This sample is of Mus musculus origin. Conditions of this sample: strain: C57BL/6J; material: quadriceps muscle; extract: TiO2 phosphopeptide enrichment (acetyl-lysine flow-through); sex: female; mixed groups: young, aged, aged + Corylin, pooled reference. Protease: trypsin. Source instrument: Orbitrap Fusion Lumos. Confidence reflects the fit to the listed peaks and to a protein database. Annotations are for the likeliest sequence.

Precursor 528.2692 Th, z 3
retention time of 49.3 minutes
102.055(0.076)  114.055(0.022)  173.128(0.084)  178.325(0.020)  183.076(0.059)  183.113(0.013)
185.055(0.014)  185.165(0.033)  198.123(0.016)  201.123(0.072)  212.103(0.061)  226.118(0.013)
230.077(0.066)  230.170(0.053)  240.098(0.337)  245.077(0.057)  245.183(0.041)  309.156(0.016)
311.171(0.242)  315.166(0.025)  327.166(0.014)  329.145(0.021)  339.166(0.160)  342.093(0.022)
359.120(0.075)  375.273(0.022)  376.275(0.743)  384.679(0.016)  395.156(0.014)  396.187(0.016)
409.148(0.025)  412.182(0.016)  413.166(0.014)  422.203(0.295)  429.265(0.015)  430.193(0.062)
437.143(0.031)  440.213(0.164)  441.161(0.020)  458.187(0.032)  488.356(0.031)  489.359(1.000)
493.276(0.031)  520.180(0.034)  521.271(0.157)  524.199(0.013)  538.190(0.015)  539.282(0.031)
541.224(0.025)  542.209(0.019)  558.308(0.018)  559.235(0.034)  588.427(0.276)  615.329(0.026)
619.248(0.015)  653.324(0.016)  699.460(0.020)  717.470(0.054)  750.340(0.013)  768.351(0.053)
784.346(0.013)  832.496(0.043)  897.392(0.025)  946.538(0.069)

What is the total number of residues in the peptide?
Length: 12 residues.

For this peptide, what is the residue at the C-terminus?
Lysine (K).

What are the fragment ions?
489.359 -> y2 | 376.275 -> y1 | 240.098 -> b3-H3PO4 | 588.427 -> y3 | 440.213 -> b5-H3PO4 | 339.166 -> b4-H3PO4 | 173.128 -> int VT-CO | 102.055 -> E immonium | 359.120 -> int NDE | 201.123 -> int VT | 946.538 -> y6 | 230.077 -> int ND | 430.193 -> int TVND | 183.076 -> b2-H3PO4 | 245.077 -> int DE | 717.470 -> y4 | 230.170 -> whole tag | 768.351 -> b8-H3PO4 | 832.496 -> y5 | 245.183 -> y2²⁺ | 520.180 -> b5-H2O | 458.187 -> int VNDE | 539.282 -> b6-H3PO4 | 437.143 -> b4 | 897.392 -> b9-H3PO4 | 409.148 -> a4 | 315.166 -> int TVN | 114.055 -> b1 | 329.145 -> int VND | 699.460 -> y4-H2O | 653.324 -> b7-H3PO4 | 619.248 -> b6-H2O | 538.190 -> b5 | 183.113 -> int VT-H2O

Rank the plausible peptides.
[+42.0106]-AS[+79.9663]GVTVNDEVIK[+229.1629]
Match confidence: very strong, 99%

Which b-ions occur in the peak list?
b1, b4 and b5.

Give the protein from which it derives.
Cofilin-2 (Cfl2, P45591), residues 2 to 13.